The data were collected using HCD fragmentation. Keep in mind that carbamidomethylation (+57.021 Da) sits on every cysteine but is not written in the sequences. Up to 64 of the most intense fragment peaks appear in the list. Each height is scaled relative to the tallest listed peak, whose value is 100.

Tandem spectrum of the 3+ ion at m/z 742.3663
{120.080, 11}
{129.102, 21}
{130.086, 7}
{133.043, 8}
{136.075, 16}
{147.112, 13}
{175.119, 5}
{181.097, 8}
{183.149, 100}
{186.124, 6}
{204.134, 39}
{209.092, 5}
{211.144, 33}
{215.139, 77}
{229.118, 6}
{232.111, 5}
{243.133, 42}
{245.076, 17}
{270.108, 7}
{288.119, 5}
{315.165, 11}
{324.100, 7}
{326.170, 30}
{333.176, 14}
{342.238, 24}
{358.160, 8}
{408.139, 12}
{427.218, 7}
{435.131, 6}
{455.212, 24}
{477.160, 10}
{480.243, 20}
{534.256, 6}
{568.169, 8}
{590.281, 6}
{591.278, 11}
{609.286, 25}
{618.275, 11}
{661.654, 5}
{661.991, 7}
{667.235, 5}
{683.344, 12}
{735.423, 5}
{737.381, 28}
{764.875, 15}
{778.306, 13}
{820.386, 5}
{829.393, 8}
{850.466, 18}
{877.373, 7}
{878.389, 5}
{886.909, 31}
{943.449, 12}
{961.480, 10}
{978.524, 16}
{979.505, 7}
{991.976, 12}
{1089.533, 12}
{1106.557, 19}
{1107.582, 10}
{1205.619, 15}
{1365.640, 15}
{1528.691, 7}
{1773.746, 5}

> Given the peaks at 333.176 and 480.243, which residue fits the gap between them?
The separation is 147.067, consistent with phenylalanine (F) at residue mass 147.068.

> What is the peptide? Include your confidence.
IEPIDEYCVQQLKEFEGK
Assignment confidence: confident

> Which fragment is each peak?
ion	m/z
int PI-CO	183.15
a2+	215.14
b2+	243.13
y2+	204.13
int PI	211.14
y14++	886.91
int PID	326.17
y6+	737.38
y5+	609.29
int EPID	455.21
y1-H2O+	129.10
y4+	480.24
y7+	850.47
int DE	245.08
y8+	978.52
Imm-Y	136.08
y12++	764.88
y3+	333.18
int PIDEYC	778.31
y1+	147.11
y16++	991.98
int DEY	408.14
y11++	683.34
y15++	943.45
int PIDEY	618.28
y5-H2O+	591.28
Imm-F	120.08
y3-H2O+	315.17
int IDE	358.16
Imm-C(cam)	133.04
int DEYC	568.17
y13++	829.39
y1-NH3+	130.09
int YC	324.10
y16+++ iso1	661.99
y2-H2O+	186.12
int ID	229.12
int KEFE	534.26
y4-NH3++	232.11
y14-NH3++	878.39
y13-H2O++	820.39
y16+++	661.65